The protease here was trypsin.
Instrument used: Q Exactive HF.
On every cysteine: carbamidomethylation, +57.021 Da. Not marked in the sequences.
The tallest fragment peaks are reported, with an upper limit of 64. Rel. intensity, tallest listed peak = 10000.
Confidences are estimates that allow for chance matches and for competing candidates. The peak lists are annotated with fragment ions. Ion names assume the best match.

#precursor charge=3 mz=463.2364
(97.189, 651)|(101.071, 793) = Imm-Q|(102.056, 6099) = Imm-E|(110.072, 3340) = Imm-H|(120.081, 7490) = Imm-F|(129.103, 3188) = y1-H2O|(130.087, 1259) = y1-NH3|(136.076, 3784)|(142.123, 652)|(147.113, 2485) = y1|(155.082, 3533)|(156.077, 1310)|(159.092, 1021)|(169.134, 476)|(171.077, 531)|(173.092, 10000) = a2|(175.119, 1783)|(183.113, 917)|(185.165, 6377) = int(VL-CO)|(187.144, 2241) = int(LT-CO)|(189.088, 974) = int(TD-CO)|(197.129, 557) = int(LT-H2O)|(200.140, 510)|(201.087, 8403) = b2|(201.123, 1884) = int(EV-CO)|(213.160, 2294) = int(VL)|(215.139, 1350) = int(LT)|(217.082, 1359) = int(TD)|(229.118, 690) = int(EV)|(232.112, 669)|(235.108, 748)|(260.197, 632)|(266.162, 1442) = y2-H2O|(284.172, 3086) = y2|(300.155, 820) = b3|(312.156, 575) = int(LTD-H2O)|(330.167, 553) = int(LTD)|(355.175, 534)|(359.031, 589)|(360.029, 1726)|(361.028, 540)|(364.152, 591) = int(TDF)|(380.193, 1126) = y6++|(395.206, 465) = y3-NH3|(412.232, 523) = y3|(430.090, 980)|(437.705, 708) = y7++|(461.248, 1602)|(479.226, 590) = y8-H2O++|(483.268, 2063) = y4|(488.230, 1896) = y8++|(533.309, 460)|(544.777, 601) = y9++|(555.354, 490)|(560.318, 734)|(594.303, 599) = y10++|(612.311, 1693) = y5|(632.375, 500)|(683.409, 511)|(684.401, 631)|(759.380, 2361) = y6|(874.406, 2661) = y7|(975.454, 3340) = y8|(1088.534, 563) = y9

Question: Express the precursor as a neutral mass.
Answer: The value is 1386.687 Da, the product of (m/z − 1.00728) and 3.

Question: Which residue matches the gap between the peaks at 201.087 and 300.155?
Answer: The spacing comes out at 99.068. That corresponds to valine (V), residue mass 99.068.

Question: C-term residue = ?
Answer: K, that is, lysine.

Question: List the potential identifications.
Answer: {"AEVLTDFEAQHK": "99%"}

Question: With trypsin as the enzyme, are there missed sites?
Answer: There are none.

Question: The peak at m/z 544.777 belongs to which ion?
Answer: m/z: 544.777 | Ion: y9++ | Description: the last 9 residues (LTDFEAQHK), charge 2+